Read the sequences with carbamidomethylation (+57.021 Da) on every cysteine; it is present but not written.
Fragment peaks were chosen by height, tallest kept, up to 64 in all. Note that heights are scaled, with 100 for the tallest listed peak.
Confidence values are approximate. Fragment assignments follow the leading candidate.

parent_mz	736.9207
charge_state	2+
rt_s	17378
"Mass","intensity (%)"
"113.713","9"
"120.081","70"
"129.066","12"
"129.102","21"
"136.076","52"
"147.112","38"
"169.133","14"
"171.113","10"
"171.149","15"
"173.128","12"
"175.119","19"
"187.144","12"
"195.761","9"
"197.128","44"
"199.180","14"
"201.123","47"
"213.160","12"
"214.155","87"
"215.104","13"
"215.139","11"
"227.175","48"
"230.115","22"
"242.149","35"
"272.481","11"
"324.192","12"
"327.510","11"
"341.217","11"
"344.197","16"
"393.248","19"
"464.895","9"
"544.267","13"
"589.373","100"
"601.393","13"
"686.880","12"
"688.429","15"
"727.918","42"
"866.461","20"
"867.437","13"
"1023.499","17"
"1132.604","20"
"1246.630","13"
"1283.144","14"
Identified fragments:
- 147.112: y1 +K
- 393.248: y3 +FV
- 589.373: y5 +PV
- 242.149: b2 +QI
- 341.217: b3 +V
- 129.102: y1-H2O
- 324.192: b3-NH3
- 866.461: b8-H2O
- 867.437: b8-NH3
- 214.155: a2
- 727.918: precursor-H2O 2+
- 169.133: internal VP-CO
- 197.128: internal VP
- 213.160: internal IV
- 344.197: internal PVF
- 120.081: imm(F)
Likeliest peptide: QIVDSELVPVFVK
Certainty: 99%
Other candidates: none found
Formula: C69H113N15O20 | Calculated monoisotopic mass: 1471.8286 Da | Share of listed intensity explained: 55% | Backbone bonds with an ion: 5 of 12 | Protein: Importin subunit alpha (TRIADDRAFT_56212, B3RXH6) | Order not shown by the fragments: Q1-I2, D4-V8, P9-V10, F11-V12

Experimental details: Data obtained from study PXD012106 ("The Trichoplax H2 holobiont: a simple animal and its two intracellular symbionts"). The sample was prepared from Trichoplax sp. H2. Conditions of this sample: material: whole animals. Proteolysis was carried out with trypsin. Recorded with HCD fragmentation (instrument: Q Exactive).